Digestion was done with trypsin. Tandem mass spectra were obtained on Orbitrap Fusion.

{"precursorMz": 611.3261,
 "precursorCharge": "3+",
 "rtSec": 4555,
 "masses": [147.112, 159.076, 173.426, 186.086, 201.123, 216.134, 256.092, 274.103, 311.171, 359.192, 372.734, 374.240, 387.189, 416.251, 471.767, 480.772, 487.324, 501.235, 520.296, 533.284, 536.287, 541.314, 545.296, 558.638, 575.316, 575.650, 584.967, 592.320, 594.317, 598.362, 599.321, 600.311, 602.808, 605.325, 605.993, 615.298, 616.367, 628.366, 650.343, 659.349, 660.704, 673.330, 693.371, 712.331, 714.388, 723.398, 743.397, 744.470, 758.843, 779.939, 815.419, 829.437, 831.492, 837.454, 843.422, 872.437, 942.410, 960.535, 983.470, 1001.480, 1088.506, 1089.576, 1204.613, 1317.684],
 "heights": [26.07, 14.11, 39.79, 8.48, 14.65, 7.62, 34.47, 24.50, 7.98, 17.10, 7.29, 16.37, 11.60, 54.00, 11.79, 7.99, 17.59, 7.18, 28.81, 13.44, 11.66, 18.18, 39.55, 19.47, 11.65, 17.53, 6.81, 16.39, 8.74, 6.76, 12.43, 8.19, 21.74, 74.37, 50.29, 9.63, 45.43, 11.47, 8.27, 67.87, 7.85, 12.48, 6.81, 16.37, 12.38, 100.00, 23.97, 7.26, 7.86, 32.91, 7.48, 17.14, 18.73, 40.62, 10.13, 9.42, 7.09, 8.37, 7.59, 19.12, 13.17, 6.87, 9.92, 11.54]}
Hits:
* GTDIKLDEESKELGGLK: high
Modifications: none
Elemental formula: C78H134N20O30
Calculated monoisotopic mass: 1830.9575 Da
Error: -0.5 ppm
Intensity explained: 76%
Species: Enterocloster hominis
Precursor neutral mass: 1830.956 Da
Order not shown by the fragments: G14-L16
Ion assignments:
147.112 y(1)
374.240 y(4)
487.324 y(5)
616.367 y(6)
744.470 y(7)
372.734 y(7)++
831.492 y(8)
416.251 y(8)++
960.535 y(9)
480.772 y(9)++
1089.576 y(10)
545.296 y(10)++
1204.613 y(11)
602.808 y(11)++
1317.684 y(12)
659.349 y(12)++
723.398 y(13)++
779.939 y(14)++
520.296 y(14)+++
837.454 y(15)++
558.638 y(15)+++
592.320 y(16)+++
159.076 b(2)
274.103 b(3)
387.189 b(4)
628.366 b(6)
743.397 b(7)
872.437 b(8)
1001.480 b(9)
1088.506 b(10)
673.330 b(12)++
843.422 b(16)++
598.362 y(6)-H2O
471.767 y(9)-H2O++
536.287 y(10)-H2O++
650.343 y(12)-H2O++
714.388 y(13)-H2O++
256.092 b(3)-H2O
983.470 b(9)-H2O
359.192 a(4)
605.325 parent-H2O+++
216.134 internal SK